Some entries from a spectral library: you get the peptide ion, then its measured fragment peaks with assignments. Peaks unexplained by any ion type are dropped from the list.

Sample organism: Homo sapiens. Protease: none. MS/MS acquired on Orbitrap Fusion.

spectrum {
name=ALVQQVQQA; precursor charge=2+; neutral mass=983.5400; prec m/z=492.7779
mass/charge    int            annotation
767.441        100            b7
639.382        73             b6
86.096         57             imm(L/I)
895.499        54             b8
84.044         53             imm(Q-NH3)
101.071        52             imm(Q)
540.314        51             b5
157.133        41             a2
200.103        41             y2-H2O
185.128        40             b2
356.192        39             VQQ internal
201.087        39             y2-NH3
228.134        33             VQ internal
218.114        31             y2
412.255        23             b4
257.124        19             QQ internal
329.145        18             y3-NH3
346.172        17             y3
284.197        16             b3
90.055         15             y1
445.242        12             y4
573.301        12             y5
701.359        12             y6
328.161        11             y3-H2O
622.358        10             b6-NH3
484.260        10             prec-NH3++
523.289        9              b5-NH3
750.417        9              b7-NH3
483.772        8              prec-H2O++
428.213        8              y4-NH3
684.335        8              y6-NH3
556.272        7              y5-NH3
455.261        7              VQQV internal
200.140        5              VQ-CO internal
}
Posterior probability: 99%